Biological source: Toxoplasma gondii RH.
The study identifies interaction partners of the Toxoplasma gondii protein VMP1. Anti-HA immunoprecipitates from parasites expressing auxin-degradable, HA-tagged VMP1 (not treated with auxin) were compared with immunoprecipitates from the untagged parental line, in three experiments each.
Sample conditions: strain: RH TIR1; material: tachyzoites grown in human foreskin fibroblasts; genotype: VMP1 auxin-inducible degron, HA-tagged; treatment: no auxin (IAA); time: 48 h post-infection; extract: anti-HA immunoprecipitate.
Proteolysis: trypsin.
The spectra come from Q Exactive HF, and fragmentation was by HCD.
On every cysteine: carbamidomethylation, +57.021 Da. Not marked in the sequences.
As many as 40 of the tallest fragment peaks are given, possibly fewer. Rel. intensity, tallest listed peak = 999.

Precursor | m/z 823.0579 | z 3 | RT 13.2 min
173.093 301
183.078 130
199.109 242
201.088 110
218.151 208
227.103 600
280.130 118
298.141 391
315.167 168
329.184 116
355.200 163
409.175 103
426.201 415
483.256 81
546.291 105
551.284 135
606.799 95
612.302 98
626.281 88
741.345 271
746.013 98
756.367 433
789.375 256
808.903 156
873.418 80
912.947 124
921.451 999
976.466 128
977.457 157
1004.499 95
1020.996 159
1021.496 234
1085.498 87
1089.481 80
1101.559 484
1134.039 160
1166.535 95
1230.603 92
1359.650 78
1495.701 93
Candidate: EAPEAQPEKQEEPSKNEAQEAK (prob. 0.99)
Modified residues: none; Precursor mass error: +0.3 ppm; Backbone bonds with an ion: 11 of 21; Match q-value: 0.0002; Source protein: Uncharacterized protein (BN1205_013070, B9PYE0); Protein positions: 165-186; Taxon: Toxoplasma gondii
Fragment ions: 921.451 is y16++; 227.103 is int. PE; 1101.559 is y10+; 756.367 is y20+++; 426.201 is int. PEAQ; 298.141 is b3+; 173.093 is a2+; 741.345 is int. PEKQEE; 789.375 is y7+; 199.109 is int. PE-CO; 1021.496 is y18++ M+1; 218.151 is y2+; 355.200 is int. PEK; 1134.039 is y20++; 1020.996 is y18++; 551.284 is y10++; 183.078 is b2-H2O+; 976.466 is y17-H2O++; 912.947 is y16-NH3++; 280.130 is b3-H2O+; 329.184 is y3-H2O+; 201.088 is b2+; 546.291 is y5+; 409.175 is b4-H2O+; 612.302 is int. PEKQE; 606.799 is y11-H2O++; 1004.499 is y9+; 1230.603 is y11+; 626.281 is b6+; 483.256 is int. QPEK; 1359.650 is y12+